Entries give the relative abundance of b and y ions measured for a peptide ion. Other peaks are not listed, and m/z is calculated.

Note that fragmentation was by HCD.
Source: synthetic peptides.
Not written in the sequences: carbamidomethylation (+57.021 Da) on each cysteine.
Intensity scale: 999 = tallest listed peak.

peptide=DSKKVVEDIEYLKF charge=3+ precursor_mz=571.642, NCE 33
166.086, 519 = y1
203.066, 110 = b2
279.666, 20 = b5^2
285.668, 20 = y4^2
294.181, 999 = y2
329.200, 70 = b6^2
331.161, 50 = b3
393.721, 240 = b7^2
406.731, 40 = y6^2
407.265, 210 = y3
451.235, 619 = b8^2
459.256, 110 = b4
507.777, 140 = b9^2
558.325, 220 = b5
570.329, 250 = y4
572.298, 320 = b10^2
653.830, 90 = b11^2
657.393, 110 = b6
691.882, 20 = y11^2
699.371, 300 = y5
710.372, 20 = b12^2
755.929, 20 = y12^2
786.436, 110 = b7
812.455, 70 = y6
901.463, 160 = b8
927.482, 80 = y7
1014.547, 50 = b9
1056.525, 30 = y8
1143.589, 50 = b10

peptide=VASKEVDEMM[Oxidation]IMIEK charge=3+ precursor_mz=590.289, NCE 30
147.113, 659 = y1
171.113, 669 = b2
258.145, 579 = b3
276.155, 559 = y2
389.239, 609 = y3
429.714, 120 = b8^2
456.224, 130 = y7^2
515.282, 220 = b5
520.280, 939 = y4
568.752, 110 = b10^2
614.351, 230 = b6
633.364, 999 = y5
729.378, 360 = b7
780.399, 849 = y6
799.877, 609 = y13^2
835.396, 490 = y14^2
858.420, 879 = b8
911.440, 290 = y7
989.461, 280 = b9
1155.509, 230 = y9
1254.578, 140 = y10

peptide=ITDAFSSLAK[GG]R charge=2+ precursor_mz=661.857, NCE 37
175.119, 410 = y1
215.139, 360 = b2
330.166, 230 = b3
417.257, 120 = y2
488.294, 230 = y3
548.271, 80 = b5
601.378, 160 = y4
688.410, 410 = y5
775.442, 999 = y6
922.510, 719 = y7
993.548, 350 = y8
1108.575, 639 = y9
1209.622, 250 = y10

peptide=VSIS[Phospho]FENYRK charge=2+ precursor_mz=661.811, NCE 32
147.113, 420 = y1
187.108, 549 = b2
303.214, 140 = y2
466.277, 230 = y3
580.320, 779 = y4
709.363, 999 = y5
856.431, 819 = y6
1023.430, 260 = y7

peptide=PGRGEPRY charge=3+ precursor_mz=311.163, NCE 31
155.081, 30 = b2
156.095, 20 = b3^2
182.081, 50 = y1
218.121, 20 = y3^2
249.127, 60 = b5^2
297.653, 10 = b6^2
338.182, 30 = y2
368.204, 10 = b4
375.704, 20 = b7^2
417.714, 999 = y7^2
435.235, 470 = y3
497.247, 40 = b5
564.278, 20 = y4
594.299, 20 = b6
621.299, 130 = y5

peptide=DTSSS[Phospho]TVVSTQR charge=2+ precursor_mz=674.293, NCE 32
175.119, 150 = y1
217.082, 220 = b2
303.178, 90 = y2
304.114, 30 = b3
391.146, 20 = b4
404.225, 190 = y3
491.257, 919 = y4
590.326, 999 = y5
689.394, 340 = y6
790.442, 210 = y7
957.440, 100 = y8
1044.472, 50 = y9
1131.504, 50 = y10

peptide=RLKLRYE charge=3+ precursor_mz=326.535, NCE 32
148.060, 160 = y1
256.189, 40 = b4^2
270.192, 769 = b2
311.124, 220 = y2
334.240, 200 = b5^2
398.287, 360 = b3
467.225, 729 = y3
511.371, 90 = b4
580.309, 999 = y4
708.404, 80 = y5
821.488, 30 = y6

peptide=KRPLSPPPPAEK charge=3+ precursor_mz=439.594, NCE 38
147.113, 70 = y1
191.632, 20 = b3^2
248.174, 20 = b4^2
271.153, 40 = y5^2
276.155, 90 = y2
285.203, 80 = b2
291.690, 30 = b5^2
319.679, 140 = y6^2
340.216, 260 = b6^2
347.193, 90 = y3
368.205, 80 = y7^2
382.256, 50 = b3
388.742, 80 = b7^2
437.269, 30 = b8^2
444.245, 470 = y4
495.340, 60 = b4
541.298, 999 = y5
582.372, 200 = b5
638.351, 460 = y6
679.425, 60 = b6
735.404, 60 = y7

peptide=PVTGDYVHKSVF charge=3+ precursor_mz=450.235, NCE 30
166.086, 999 = y1
197.128, 400 = b2
265.155, 120 = y2
298.176, 80 = b3
309.174, 200 = y5^2
352.187, 20 = y3
355.198, 20 = b4
358.708, 60 = y6^2
440.240, 80 = y7^2
470.225, 240 = b5
480.282, 230 = y4
497.753, 50 = y8^2
499.259, 50 = b9^2
526.264, 130 = y9^2
542.775, 100 = b10^2
576.788, 529 = y10^2
592.309, 40 = b11^2
617.341, 500 = y5
626.322, 180 = y11^2
633.288, 130 = b6
716.409, 100 = y6
879.472, 60 = y7
994.499, 30 = y8
1051.521, 90 = y9
1152.568, 30 = y10